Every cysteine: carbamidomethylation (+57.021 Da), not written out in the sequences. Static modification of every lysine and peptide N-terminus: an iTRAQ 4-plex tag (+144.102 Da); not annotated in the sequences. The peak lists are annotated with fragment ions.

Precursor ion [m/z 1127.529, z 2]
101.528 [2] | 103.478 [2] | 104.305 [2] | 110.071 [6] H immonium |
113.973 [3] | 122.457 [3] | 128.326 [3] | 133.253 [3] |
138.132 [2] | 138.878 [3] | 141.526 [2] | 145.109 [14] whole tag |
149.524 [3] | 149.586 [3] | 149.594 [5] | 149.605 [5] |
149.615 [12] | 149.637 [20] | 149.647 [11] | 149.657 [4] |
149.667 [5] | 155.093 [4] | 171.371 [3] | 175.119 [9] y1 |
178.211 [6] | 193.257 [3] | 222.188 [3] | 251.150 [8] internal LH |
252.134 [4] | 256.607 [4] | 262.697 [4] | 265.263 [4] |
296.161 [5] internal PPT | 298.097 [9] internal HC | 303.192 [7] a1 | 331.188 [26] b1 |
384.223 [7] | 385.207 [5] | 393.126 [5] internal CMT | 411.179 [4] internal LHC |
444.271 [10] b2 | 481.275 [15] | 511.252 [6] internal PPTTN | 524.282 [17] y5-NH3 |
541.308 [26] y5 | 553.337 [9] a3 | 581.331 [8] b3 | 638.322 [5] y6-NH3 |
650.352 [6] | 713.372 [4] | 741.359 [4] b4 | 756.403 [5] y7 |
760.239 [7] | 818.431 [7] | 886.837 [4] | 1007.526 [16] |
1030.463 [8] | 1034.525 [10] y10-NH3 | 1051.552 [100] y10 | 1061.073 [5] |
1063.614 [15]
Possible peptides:
* WLHCMTDDPPTTNPPTAR, 90%
Modifications: only the fixed ones
Elemental formula: C94[13C]3H148N27[15N]O30S2
Calculated monoisotopic mass: 2253.0429 Da
Explained intensity: 56%
Protein: NADH dehydrogenase [ubiquinone] 1 alpha subcomplex subunit 12 (Ndufa12, Q7TMF3)
Species: Mus musculus
Observed mass: 2253.043 Da

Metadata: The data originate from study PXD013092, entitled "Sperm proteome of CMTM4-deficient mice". The specimen is from Mus musculus. The sample: material: sperm; itraq mix: Cmtm4 knockout and wild type. Protease for the digest: trypsin. Recorded on Q Exactive.